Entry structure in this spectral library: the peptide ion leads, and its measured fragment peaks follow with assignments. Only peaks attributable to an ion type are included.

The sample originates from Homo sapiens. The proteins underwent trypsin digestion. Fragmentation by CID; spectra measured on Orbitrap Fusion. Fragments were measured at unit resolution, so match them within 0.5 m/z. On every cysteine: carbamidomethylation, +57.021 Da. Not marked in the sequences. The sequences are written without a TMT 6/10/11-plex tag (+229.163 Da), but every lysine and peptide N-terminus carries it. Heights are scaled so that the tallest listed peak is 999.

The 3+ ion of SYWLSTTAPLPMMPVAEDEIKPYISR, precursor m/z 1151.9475
- (1746.6;672) y13 isotope
- (1745.6;560) y13
- (1709.5;170) b13 isotope
- (1708.5;135) b13
- (1648.6;90) y12
- (1577.5;99) b12
- (1550.5;132) y11 isotope
- (1549.5;178) y11
- (1478.4;144) y10
- (1410.3;146) b21++
- (1394.9;131) y23++
- (1349.4;879) y9 or b10
- (1338.3;265) y22++
- (1244.3;141) y20++
- (1235.3;383) y8 isotope
- (1234.4;435) y8
- (1193.2;124) y19++
- (1140.1;385) b8 isotope
- (1139.2;461) b8
- (1122.2;654) b8-H2O isotope
- (1121.2;778) b8-H2O
- (1106.3;112) y7 isotope
- (1105.3;150) y7
- (1069.1;224) b7 isotope
- (1068.2;354) b7
- (1052.6;448) b17++ or y16++
- (992.1;153) y6 or y24+++
- (968.1;122) b6 isotope
- (967.1;207) b6
- (950.1;86) b6-H2O isotope
- (949.1;177) b6-H2O
- (938.6;113) y14++
- (873.5;428) y13++
- (867.0;113) b5 isotope
- (866.0;190) b5
- (780.0;199) b4 isotope
- (779.0;395) b4
- (665.9;288) b3
- (635.9;185) y5 isotope
- (634.9;368) y5
- (617.4;999) y8++
- (552.9;96) y7++
- (479.9;125) b2
P(correct): 99%